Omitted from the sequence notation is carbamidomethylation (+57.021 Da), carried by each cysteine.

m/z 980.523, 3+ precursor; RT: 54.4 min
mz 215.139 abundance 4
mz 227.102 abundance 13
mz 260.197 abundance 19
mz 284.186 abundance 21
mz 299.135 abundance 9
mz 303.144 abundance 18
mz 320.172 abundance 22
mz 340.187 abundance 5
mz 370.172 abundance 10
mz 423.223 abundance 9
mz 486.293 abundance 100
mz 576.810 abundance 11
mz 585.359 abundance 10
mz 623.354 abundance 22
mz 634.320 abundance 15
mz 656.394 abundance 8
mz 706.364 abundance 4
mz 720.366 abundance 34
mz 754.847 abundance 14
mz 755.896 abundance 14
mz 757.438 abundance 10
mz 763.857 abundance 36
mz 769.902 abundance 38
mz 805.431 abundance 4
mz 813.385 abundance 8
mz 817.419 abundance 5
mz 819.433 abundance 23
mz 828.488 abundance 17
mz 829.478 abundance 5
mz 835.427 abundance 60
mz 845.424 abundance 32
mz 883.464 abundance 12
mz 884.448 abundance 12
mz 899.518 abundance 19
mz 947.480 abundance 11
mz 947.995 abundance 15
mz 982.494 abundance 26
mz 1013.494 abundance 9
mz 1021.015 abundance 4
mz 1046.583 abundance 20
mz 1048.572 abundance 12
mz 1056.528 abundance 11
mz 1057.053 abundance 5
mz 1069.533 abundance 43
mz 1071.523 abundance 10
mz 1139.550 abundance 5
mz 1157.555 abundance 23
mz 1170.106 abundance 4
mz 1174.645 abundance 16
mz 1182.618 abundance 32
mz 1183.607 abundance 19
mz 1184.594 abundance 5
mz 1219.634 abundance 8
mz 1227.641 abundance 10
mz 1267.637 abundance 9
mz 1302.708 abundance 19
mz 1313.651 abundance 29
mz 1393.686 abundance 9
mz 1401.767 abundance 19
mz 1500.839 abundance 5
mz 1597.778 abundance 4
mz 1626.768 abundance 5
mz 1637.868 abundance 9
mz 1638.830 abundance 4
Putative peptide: YRPGEGGKPPIDTAVVQQFAATAVPELK [0.99]
Molecular formula: C133H211N35O40; Share of listed intensity explained: 53%; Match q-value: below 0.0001; Species: Myxococcus xanthus; Precursor neutral mass: 2938.547 Da
Explained peaks:
227.102 → int. PE
260.197 → y2
303.144 → b2-NH3
320.172 → b2
340.187 → int. PEL
423.223 → b8++
486.293 → y4
576.810 → b11++
585.359 → y5
634.320 → b12++
656.394 → y6
720.366 → b14++
757.438 → y7
769.902 → b15++
819.433 → b16++
828.488 → y8
845.424 → b8
883.464 → b17++
899.518 → y9
947.480 → b18++
1021.015 → b19++
1046.583 → y10
1056.528 → b20++
1174.645 → y11
1227.641 → b24++
1267.637 → b12
1302.708 → y12
1401.767 → y13
1500.839 → y14
1637.868 → b16

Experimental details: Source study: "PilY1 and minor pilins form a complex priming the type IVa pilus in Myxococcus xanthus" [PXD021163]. organism=Myxococcus xanthus DK 1622. Recorded for this sample: strain: DK1622 derivative. Enzymatic digestion was performed using trypsin. Instrument | Q Exactive.